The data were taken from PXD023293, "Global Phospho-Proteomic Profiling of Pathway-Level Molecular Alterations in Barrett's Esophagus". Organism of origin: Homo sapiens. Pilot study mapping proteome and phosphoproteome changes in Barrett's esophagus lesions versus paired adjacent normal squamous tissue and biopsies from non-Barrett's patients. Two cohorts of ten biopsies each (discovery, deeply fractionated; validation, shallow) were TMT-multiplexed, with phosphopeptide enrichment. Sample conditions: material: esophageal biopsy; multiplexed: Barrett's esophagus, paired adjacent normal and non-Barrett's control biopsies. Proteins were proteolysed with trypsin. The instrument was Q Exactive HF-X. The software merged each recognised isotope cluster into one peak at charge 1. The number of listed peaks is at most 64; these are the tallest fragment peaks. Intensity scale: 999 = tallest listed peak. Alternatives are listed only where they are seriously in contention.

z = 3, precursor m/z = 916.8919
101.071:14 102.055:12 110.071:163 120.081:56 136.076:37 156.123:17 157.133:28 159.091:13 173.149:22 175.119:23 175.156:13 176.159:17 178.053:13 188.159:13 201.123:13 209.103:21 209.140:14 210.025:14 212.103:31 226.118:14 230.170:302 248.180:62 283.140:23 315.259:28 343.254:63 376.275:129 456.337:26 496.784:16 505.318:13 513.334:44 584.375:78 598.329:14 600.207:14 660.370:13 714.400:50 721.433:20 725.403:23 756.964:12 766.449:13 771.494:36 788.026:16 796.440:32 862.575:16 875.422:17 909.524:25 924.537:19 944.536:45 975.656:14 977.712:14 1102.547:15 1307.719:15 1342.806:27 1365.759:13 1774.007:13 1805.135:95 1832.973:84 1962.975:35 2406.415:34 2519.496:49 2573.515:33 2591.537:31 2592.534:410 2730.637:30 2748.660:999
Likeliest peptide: (tmt)-LLEMLDTEK(tmt)ELLK(tmt)EK(tmt) - 0.90
Modifications: a TMT 6/10/11-plex tag on the N-terminus, a TMT 6/10/11-plex tag on K9, a TMT 6/10/11-plex tag on K13 and a TMT 6/10/11-plex tag on K15 | Mass error: +0.3 ppm | Bond coverage: 9 of 14 | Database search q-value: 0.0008 | From protein: Coiled-coil domain-containing protein 91 (CCDC91, Q7Z6B0) | Residues: 258-272 | Stretches of unproven order: E3-D6, T7-E8, E10-L11
Identified fragments: 102.055 [imm E]; 230.170 [intact tag]; 315.259 [a1]; 343.254 [b1]; 376.275 [y1]; 456.337 [b2]; 505.318 [y2]; 766.449 [b9++]; 788.026 [y7++]; 862.575 [y3]; 944.536 [b6]; 975.656 [y4]; 1774.007 [b11]; 1805.135 [y9]; 2406.415 [y14]; 2748.660 [precursor]